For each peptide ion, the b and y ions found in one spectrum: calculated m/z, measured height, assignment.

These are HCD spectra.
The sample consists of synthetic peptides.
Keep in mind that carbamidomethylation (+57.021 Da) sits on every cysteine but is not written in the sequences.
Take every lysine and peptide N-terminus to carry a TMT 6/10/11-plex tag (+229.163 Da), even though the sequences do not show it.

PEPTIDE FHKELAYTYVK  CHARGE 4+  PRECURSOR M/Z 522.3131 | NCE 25
238.176 6 y2++
319.707 5 y3++
334.204 6 b4+++
370.231 5 y4++
371.899 21 b5+++
376.276 100 y1
395.578 44 b6+++
436.281 2 b3++
449.932 19 b7+++
451.763 2 y5++
475.344 94 y2
483.615 33 b8+++
487.281 43 y6++
500.803 8 b4++
514.298 3 b2
537.969 5 b9+++
557.345 14 b5++
592.863 76 b6++
638.407 56 y3
674.395 63 b7++
724.919 57 b8++
739.455 21 y4
806.450 29 b9++
902.518 5 y5

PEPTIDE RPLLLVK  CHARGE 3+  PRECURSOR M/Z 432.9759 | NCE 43
193.639 9 b1++
242.166 3 b2++
298.708 17 b3++
355.250 23 b4++
376.276 100 y1
386.271 21 b1
411.792 23 b5++
461.326 6 b6++
475.344 86 y2
483.324 3 b2
588.428 38 y3
596.408 10 b3
701.512 11 y4
709.492 16 b4
822.576 13 b5
911.649 5 y6
921.645 3 b6

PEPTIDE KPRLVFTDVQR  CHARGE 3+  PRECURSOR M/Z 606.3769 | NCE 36
175.119 32 y1
294.218 4 b1++
303.178 2 y2
402.246 52 y3
420.795 6 b3++
477.337 1 b4++
517.273 1 y4
526.871 2 b5++
587.428 5 b1
615.851 6 y10++
618.321 2 y5
650.929 3 b7++
708.442 100 b8++
757.977 12 b9++
765.389 3 y6
822.006 24 b10++
864.457 4 y7
977.541 6 y8
1415.877 1 b8

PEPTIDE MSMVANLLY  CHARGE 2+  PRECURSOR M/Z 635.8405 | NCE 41
182.081 9 y1
295.165 4 y2
361.211 8 b1
448.243 18 b2
579.283 69 b3
678.352 79 b4
749.389 90 b5
863.432 100 b6
976.516 6 b7

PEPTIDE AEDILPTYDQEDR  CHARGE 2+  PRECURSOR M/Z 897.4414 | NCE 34
175.119 47 y1
290.146 18 y2
301.207 18 b1
430.250 17 b2
545.277 100 b3
547.247 67 y4
658.361 52 b4
662.274 5 y5
771.445 80 b5
825.337 4 y6
969.545 8 b7
1023.438 45 y8
1132.609 5 b8
1136.522 19 y9
1247.636 21 b9
1249.606 35 y10
1364.633 8 y11
1493.675 8 y12
1504.737 4 b11
1619.764 8 b12

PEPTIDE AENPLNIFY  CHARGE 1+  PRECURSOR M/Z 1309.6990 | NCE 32
301.207 9 b1
329.150 2 y2
430.250 23 b2
544.293 66 b3
641.346 22 b4
754.430 35 b5
766.413 4 y6
868.473 100 b6
981.557 51 b7
1128.625 21 b8

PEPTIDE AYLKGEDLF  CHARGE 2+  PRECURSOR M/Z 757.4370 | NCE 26
301.207 4 b1
464.271 3 b2
467.810 6 b4++
560.842 9 b6++
577.355 3 b3
618.355 100 b7++
674.897 31 b8++
937.519 3 y6
1050.603 3 y7
1213.667 6 y8